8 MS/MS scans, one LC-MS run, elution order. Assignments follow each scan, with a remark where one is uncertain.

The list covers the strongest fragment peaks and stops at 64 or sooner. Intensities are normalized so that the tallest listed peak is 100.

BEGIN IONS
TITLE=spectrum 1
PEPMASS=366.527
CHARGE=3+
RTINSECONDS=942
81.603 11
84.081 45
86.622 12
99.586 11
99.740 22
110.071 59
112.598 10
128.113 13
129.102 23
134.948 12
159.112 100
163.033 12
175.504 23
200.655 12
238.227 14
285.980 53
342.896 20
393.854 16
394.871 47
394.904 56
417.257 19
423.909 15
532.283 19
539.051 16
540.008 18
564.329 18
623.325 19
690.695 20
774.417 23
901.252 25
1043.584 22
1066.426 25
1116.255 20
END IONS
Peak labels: 417.257 -> y3 +KNR, 532.283 -> y4 +D, 774.417 -> y6 +EI, 159.112 -> a2, 84.081 -> imm K-NH3, 110.071 -> imm H
Best candidate: SVHEIDKNR
Confidence: tentative, 50%

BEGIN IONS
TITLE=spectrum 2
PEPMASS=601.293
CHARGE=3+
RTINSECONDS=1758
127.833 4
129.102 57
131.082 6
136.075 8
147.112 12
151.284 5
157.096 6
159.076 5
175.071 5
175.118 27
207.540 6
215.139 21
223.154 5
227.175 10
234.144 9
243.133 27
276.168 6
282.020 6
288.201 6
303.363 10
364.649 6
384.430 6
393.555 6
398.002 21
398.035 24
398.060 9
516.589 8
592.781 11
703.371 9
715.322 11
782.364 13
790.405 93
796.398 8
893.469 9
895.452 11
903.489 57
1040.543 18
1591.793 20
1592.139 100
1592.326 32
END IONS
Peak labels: 175.118 -> y1 +R, 703.371 -> y7, 790.405 -> y8 +S, 903.489 -> y9 +I, 1040.543 -> y10 +H, 159.076 -> b2 +GT, 131.082 -> a2
Best candidate: GTTSSNDVHISSSSAVPR
Confidence: good, 90%
Elemental formula: C72H120N24O30
Calculated mass: 1800.8602 Da

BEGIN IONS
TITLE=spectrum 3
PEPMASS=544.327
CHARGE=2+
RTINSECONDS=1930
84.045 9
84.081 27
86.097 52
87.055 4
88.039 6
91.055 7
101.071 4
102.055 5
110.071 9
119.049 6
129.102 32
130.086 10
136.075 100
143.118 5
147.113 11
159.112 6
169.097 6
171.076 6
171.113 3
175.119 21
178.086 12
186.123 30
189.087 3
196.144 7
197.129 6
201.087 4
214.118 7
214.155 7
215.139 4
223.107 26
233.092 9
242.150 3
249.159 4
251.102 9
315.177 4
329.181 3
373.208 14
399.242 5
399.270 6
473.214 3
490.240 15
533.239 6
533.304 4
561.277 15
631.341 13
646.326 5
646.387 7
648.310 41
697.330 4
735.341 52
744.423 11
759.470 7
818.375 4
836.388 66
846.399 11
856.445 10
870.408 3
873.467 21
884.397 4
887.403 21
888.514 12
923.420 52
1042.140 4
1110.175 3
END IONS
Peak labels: 175.119 -> y1 +R, 533.304 -> y5, 646.387 -> y6 +I, 759.470 -> y7 +L, 888.514 -> y8 +E, 329.181 -> b3 +AKE, 84.045 -> imm E-H2O, 84.081 -> imm K-NH3, 86.097 -> imm L/I, 102.055 -> imm E
Best candidate: AKELITGISR
Confidence: fair, 65%
Probable co-eluting peptide: YSTSSAWER (2+), giving 251.102 -> b2, 490.240 -> y3, 561.277 -> y4, 648.310 -> y5, 735.341 -> y6, 836.388 -> y7, 923.420 -> y8

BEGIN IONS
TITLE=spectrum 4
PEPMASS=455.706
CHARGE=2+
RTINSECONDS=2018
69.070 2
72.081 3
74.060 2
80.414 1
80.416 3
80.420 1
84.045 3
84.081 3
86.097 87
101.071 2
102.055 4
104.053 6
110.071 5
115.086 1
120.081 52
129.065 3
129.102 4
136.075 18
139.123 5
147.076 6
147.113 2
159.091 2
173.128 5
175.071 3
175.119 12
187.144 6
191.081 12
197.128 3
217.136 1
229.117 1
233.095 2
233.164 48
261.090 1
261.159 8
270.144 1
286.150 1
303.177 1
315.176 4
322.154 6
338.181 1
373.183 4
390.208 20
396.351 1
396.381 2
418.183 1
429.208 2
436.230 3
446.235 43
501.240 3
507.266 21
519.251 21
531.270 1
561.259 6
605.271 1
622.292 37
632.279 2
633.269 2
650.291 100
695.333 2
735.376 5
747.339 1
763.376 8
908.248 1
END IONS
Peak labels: 175.119 -> y1 +R, 446.235 -> y4 +PSS, 561.259 -> y5 +D, 747.339 -> y6 +W, 429.208 -> y4-NH3, 322.154 -> a2, 136.075 -> imm Y, 159.091 -> imm W
Best candidate: YWDPSSR
Confidence: fair, 70%
Probable co-eluting peptide: FIMESGAR (2+), giving 261.159 -> b2, 303.177 -> y3, 390.208 -> y4, 519.251 -> y5, 650.291 -> y6, 763.376 -> y7

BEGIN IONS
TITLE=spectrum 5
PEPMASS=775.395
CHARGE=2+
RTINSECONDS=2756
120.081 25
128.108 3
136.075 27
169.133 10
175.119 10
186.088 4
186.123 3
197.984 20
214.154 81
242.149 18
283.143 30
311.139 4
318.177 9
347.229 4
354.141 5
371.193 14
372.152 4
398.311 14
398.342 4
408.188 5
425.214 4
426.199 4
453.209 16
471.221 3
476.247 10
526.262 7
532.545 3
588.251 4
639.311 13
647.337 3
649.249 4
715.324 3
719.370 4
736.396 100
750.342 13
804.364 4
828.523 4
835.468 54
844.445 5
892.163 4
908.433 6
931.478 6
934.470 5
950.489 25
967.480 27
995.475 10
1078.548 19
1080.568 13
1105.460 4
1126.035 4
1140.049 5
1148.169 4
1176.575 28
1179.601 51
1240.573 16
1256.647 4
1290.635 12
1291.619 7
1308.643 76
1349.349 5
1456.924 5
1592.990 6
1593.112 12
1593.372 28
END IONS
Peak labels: 175.119 -> y1 +R, 1078.548 -> y9, 1179.601 -> y10 +T, 1308.643 -> y11 +E, 242.149 -> b2 +LQ, 371.193 -> b3 +E, 1290.635 -> y11-H2O, 1291.619 -> y11-NH3, 214.154 -> a2, 354.141 -> internal EHS
Best candidate: LQETHLREHSGSR
Confidence: fair, 65%
Probable co-eluting peptide: FYSSASGDEM(ox)ISLK (2+), giving 311.139 -> b2, 347.229 -> y3, 908.433 -> y8, 995.475 -> y9, 1240.573 -> y12

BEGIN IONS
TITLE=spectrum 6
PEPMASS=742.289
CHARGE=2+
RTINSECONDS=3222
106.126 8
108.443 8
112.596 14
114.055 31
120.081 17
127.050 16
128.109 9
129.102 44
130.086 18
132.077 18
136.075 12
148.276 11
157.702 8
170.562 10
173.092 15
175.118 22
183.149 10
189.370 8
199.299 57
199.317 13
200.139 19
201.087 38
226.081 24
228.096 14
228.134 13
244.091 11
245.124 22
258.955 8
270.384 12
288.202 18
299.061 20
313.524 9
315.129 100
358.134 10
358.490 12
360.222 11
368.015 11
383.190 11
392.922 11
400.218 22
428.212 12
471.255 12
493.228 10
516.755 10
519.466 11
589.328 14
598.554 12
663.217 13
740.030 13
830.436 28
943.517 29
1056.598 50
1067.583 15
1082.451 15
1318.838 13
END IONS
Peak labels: nothing assigned
Best candidate: not identified
Part of the spectrum fits: AENILLDQNLNVK (2+), giving 201.087 -> b2, 315.129 -> b3, 360.222 -> y3, 428.212 -> b4, 830.436 -> y7, 943.517 -> y8, 1056.598 -> y9

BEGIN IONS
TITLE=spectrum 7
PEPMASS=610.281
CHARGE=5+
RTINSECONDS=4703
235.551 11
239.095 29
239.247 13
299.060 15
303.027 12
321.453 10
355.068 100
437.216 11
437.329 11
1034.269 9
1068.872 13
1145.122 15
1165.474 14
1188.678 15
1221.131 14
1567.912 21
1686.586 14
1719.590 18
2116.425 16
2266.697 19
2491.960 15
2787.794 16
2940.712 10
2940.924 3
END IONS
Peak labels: nothing assigned
Best candidate: unidentified

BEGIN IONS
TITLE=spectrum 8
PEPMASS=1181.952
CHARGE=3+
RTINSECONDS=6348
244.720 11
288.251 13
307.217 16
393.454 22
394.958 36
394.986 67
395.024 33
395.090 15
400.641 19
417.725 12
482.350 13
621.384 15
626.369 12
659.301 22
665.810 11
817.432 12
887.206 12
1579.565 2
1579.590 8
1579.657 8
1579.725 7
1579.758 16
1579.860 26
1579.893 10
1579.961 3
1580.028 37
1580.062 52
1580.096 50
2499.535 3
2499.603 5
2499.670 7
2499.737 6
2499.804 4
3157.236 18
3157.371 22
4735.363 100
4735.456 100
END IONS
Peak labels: nothing assigned
Best candidate: unknown

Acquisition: The sample derives from Schistosoma mansoni. Sample details: material: esophageal fragment of adult worm; time: adult, 45 days after mouse infection. Peptides were produced with trypsin as the protease. Acquired on Q Exactive HF.